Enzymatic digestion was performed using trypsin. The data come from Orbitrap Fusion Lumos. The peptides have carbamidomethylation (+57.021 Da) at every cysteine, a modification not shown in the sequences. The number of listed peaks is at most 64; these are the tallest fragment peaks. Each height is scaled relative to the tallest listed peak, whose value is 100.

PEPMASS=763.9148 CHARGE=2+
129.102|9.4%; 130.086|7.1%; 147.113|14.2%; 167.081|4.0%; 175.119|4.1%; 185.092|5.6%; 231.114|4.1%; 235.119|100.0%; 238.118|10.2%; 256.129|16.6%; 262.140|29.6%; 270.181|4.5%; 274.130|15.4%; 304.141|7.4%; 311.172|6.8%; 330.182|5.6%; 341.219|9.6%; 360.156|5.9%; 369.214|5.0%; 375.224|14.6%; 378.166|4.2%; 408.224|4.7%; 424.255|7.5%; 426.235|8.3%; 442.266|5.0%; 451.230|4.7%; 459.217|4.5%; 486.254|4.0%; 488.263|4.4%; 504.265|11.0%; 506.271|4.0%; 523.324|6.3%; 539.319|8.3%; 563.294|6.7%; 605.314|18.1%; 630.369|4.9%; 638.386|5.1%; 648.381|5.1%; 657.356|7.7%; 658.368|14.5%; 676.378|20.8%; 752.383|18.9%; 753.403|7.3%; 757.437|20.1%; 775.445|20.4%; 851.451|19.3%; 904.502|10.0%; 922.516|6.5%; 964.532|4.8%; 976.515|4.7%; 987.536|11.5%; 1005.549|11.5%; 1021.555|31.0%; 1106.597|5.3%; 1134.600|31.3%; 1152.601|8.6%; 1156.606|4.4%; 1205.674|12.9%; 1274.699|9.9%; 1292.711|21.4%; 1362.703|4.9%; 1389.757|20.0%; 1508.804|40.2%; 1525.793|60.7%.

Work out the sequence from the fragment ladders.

The neutral mass is 1525.815 Da for the 2+ precursor at m/z 763.9148.

In the y series, reading runs from the C-terminus and begins at water plus a proton (19.018):
y1 147.113: +128.095 = K
y2 262.140: +115.027 = D
y3 375.224: +113.084 = L/I
y4 504.265: +129.041 = E
y5 605.314: +101.049 = T
y6 752.383: +147.069 = F
y7 851.451: +99.068 = V
y8 964.532: +113.081 = L/I
y9 1021.555: +57.023 = G
y11 1205.674: +184.119 = tentatively A + L/I, order unknown
y12 1292.711: +87.037 = S
y13 1389.757: +97.046 = P
Taking the last y ion from MH+ leaves 137.07 = H

From a start of one proton (1.007), the b ions read from the N-terminal end:
b2 235.119: +234.112 = tentatively A + Y, or F + S, or H + P, order unknown
b(n) 506.271: +271.152 = a gap, left open
b(n) 563.294: +57.023 = G
b(n) 676.378: +113.084 = L/I
b(n) 775.445: +99.067 = V
b(n) 922.516: +147.071 = F
b(n) 1152.601: +230.085 = tentatively E + T, order unknown
The whole peptide (MH+ - H2O) lies 356.21 above the last b ion, matching a gap, left open

That gives HPS<gap 184.119>GLVFTELDK; these steps do not settle the rest. Any L could be I.

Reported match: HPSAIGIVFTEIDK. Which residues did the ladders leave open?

AI accounts for the 184.119 gap (calc. 184.121).
Peptide mass: 1525.814 Da (calculated).

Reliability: 99%
Fragment matches:
mz,ion
235.119,b2
1134.600,b11-18
1021.555,y9
262.140,y2
1292.711,y12
676.378,b7
775.445,b8
757.437,b8-18
1389.757,y13
851.451,y7
752.383,y6
605.314,y5
256.129,internal PSA
375.224,y3
658.368,b7-18
147.113,y1
1205.674,y11
1005.549,b10-18
504.265,y4
238.118,internal PSA-18
904.502,b9-18
1274.699,y12-18
129.102,y1-18
1152.601,b11
426.235,internal PSAIG
539.319,internal PSAIGI
304.141,b3-18
130.086,y1-17
563.294,b6
922.516,b9
360.156,internal FTE-18
185.092,internal PS
648.381,a7
369.214,internal PSAI
1362.703,b13-18
964.532,y8
270.181,internal GIV
488.263,b5-18
378.166,internal FTE
167.081,internal PS-18
486.254,y4-18
506.271,b5